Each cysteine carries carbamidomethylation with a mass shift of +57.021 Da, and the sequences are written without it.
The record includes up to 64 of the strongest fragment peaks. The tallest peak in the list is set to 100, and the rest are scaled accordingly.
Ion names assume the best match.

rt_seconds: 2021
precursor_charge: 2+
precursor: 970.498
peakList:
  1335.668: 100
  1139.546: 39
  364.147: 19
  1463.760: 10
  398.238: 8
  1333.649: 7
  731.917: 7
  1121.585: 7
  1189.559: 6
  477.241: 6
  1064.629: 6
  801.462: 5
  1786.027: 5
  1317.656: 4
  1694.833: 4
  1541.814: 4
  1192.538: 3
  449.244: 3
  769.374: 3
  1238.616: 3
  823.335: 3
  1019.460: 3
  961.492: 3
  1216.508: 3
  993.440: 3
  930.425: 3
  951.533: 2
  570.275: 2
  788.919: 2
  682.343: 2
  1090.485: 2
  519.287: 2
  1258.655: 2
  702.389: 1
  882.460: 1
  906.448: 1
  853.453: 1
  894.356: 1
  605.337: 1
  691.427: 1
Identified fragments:
| m/z | ion |
|---|---|
| 519.287 | y5 |
| 682.343 | y6 +Y |
| 769.374 | y7 +S |
| 882.460 | y8 +L |
| 1139.546 | y10 +PC |
| 570.275 | y10²⁺ |
| 1238.616 | y11 +V |
| 1335.668 | y12 +P |
| 1463.760 | y13 +K |
| 788.919 | y14²⁺ +L |
| 853.453 | y15²⁺ +E |
| 364.147 | b3 +YAE |
| 477.241 | b4 +L |
| 605.337 | b5 +K |
| 702.389 | b6 +P |
| 801.462 | b7 +V |
| 1258.655 | b11 |
| 1694.833 | b15 |
| 1317.656 | y12-H2O |
| 449.244 | a4 |
| 961.492 | p-H2O²⁺ |
Putative peptide: YAELKPVPCLSYSDAVK
Certainty: 99%
Close rivals: n/a
Modified residues: only the fixed ones
Elemental formula: C88H138N20O27S
Monoisotopic mass: 1938.9761 Da
Bond coverage: 11 of 16
Order taken from the database: Y1-A2, P8-C9, S13-A15, V16-K17

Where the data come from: Material from Arabidopsis thaliana was analysed. The study asks how loss of ABC1 atypical kinases changes the protein composition of chloroplast plastoglobules and thylakoids in Arabidopsis. Wild type and null mutants abc1k1, abc1k3 and abc1k6 were grown on soil, and plastoglobule and thylakoid proteins were separated on two gels (biological replicates). Each lane was cut into gel slices and analysed by label-free LC-MS/MS. Conditions of this sample: strain: Col-0; time: 2.5 weeks growth; medium: soil, 16 hour photoperiod. Proteins were subjected to digestion with trypsin. Instrument used: Q Exactive.